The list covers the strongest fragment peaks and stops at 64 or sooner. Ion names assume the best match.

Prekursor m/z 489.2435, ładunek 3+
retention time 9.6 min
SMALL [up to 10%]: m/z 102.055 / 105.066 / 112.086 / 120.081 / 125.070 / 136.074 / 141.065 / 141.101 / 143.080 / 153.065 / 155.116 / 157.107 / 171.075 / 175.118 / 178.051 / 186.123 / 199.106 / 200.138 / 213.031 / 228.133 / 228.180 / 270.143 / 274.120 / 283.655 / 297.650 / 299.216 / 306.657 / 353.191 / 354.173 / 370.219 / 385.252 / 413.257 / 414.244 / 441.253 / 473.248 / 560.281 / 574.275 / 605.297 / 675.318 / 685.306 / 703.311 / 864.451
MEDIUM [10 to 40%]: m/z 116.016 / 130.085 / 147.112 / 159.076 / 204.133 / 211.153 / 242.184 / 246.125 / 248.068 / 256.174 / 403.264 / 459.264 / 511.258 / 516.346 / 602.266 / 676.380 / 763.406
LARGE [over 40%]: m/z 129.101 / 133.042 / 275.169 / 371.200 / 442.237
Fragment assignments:
- 112.086: immonium R-17
- 129.101: y1-18
- 130.085: y1-17
- 133.042: immonium C(cam)
- 147.112: y1
- 186.123: y2-18
- 200.138: internal KA
- 204.133: y2
- 228.180: a2
- 242.184: internal IK
- 246.125: internal C[Carbamidomethyl]I-28
- 248.068: internal SC[Carbamidomethyl]
- 256.174: b2
- 274.120: internal C[Carbamidomethyl]I
- 275.169: y3
- 353.191: b3-18
- 354.173: b3-17
- 371.200: b3
- 385.252: y4-18
- 403.264: y4
- 414.244: a4
- 442.237: b4
- 473.248: internal C[Carbamidomethyl]IKA
- 516.346: y5
- 574.275: a5
- 602.266: b5
- 675.318: a6
- 676.380: y6
- 685.306: b6-18
- 703.311: b6
- 763.406: y7
- 864.451: y8
Match: RVN[Deamidated]AC[Carbamidomethyl]TSC[Carbamidomethyl]IKAGK - fairly confident, 90%
Elemental formula: C58H104N20O20S2; Monoisotopic mass: 1464.7177 Da; From protein: Large ribosomal subunit protein bL28A (rpmB1, Q9ZBR5); Measured neutral mass: 1464.709 Da; Stretches of unproven order: R1-V2

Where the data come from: organism=Streptomyces coelicolor A3(2). Recorded for this sample: strain: A3(2); material: 70S ribosome fraction; genotype: wblC deletion mutant; treatment: tetracycline; dose: 0.25 µg/ml; time: 2 h. The peptides come from proteins digested with trypsin. The instrument in this experiment was Q Exactive; ions were fragmented by HCD.